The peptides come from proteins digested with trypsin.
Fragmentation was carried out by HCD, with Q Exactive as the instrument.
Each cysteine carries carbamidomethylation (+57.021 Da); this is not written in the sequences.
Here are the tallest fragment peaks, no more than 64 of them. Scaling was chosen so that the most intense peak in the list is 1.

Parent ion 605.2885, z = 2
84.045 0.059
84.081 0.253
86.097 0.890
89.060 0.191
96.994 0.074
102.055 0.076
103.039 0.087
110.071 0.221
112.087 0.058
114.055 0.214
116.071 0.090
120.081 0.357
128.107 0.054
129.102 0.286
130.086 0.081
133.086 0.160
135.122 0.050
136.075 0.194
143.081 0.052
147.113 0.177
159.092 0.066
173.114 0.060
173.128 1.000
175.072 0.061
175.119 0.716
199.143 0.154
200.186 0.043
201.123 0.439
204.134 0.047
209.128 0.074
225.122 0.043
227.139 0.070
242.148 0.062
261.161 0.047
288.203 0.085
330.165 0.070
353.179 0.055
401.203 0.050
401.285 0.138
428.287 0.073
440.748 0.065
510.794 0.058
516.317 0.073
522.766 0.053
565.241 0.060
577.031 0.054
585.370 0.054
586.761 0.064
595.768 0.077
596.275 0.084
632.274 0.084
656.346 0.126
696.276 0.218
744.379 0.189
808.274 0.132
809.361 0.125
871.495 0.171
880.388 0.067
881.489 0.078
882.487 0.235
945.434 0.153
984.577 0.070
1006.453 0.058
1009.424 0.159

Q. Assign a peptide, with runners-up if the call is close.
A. SIEALMEM[+15.9949]NR (probable); alternatively SIEALM[+15.9949]EMNR (unlikely)
The peaks do not settle the modification site.

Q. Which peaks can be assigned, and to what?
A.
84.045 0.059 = imm(E-H2O)
84.081 0.253 = unassigned
86.097 0.890 = imm(L/I)
89.060 0.191 = unassigned
96.994 0.074 = unassigned
102.055 0.076 = imm(E)
103.039 0.087 = unassigned
110.071 0.221 = unassigned
112.087 0.058 = imm(R-NH3)
114.055 0.214 = unassigned
116.071 0.090 = unassigned
120.081 0.357 = unassigned
128.107 0.054 = unassigned
129.102 0.286 = unassigned
130.086 0.081 = unassigned
133.086 0.160 = unassigned
135.122 0.050 = unassigned
136.075 0.194 = unassigned
143.081 0.052 = unassigned
147.113 0.177 = unassigned
159.092 0.066 = unassigned
173.114 0.060 = unassigned
173.128 1.000 = a2
175.072 0.061 = unassigned
175.119 0.716 = y1
199.143 0.154 = unassigned
200.186 0.043 = unassigned
201.123 0.439 = b2
204.134 0.047 = unassigned
209.128 0.074 = unassigned
225.122 0.043 = unassigned
227.139 0.070 = unassigned
242.148 0.062 = unassigned
261.161 0.047 = unassigned
288.203 0.085 = unassigned
330.165 0.070 = b3
353.179 0.055 = unassigned
401.203 0.050 = b4
401.285 0.138 = unassigned
428.287 0.073 = unassigned
440.748 0.065 = unassigned
510.794 0.058 = unassigned
516.317 0.073 = unassigned
522.766 0.053 = unassigned
565.241 0.060 = y4
577.031 0.054 = unassigned
585.370 0.054 = unassigned
586.761 0.064 = unassigned
595.768 0.077 = unassigned
596.275 0.084 = precursor-H2O++
632.274 0.084 = unassigned
656.346 0.126 = unassigned
696.276 0.218 = y5
744.379 0.189 = unassigned
808.274 0.132 = unassigned
809.361 0.125 = y6
871.495 0.171 = unassigned
880.388 0.067 = y7
881.489 0.078 = unassigned
882.487 0.235 = unassigned
945.434 0.153 = unassigned
984.577 0.070 = unassigned
1006.453 0.058 = unassigned
1009.424 0.159 = y8

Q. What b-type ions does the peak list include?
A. b2, b3 and b4.